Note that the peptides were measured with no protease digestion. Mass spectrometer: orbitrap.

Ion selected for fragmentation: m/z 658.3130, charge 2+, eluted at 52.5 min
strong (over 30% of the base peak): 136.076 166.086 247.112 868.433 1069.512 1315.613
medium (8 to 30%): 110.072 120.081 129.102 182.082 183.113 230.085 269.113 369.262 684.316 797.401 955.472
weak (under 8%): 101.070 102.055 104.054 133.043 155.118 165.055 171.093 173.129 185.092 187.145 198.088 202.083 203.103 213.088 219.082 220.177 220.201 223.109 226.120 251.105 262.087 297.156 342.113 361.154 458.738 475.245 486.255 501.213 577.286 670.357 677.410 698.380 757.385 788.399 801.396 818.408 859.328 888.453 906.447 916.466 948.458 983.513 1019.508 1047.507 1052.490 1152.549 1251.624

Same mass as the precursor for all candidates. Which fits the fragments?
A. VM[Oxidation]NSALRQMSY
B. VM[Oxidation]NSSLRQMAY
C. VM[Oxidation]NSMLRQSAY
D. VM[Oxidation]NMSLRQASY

A
Number of matched b and y ions: 13 for A, 6 for B, 6 for C and 7 for D.

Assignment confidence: secure, 99%
Fragment matches:
m/z 182.08: y1
m/z 269.11: y2
m/z 684.32: y5
m/z 797.40: y6
m/z 868.43: y7
m/z 955.47: y8
m/z 1069.51: y9
m/z 247.11: b2
m/z 361.15: b3
m/z 788.40: b7
m/z 916.47: b8
m/z 458.74: b8 2+
m/z 1047.51: b9
m/z 251.11: y2-H2O
m/z 1052.49: y9-NH3
m/z 1152.55: y10-CH4SO
m/z 183.11: b2-CH4SO
m/z 297.16: b3-CH4SO
m/z 501.21: b5-H2O
m/z 983.51: b9-CH4SO
m/z 1019.51: a9
m/z 1315.61: p
m/z 202.08: int NS
m/z 219.08: int MS
m/z 262.09: int M[Oxidation]N
m/z 101.07: immonium Q
m/z 104.05: immonium M
m/z 136.08: immonium Y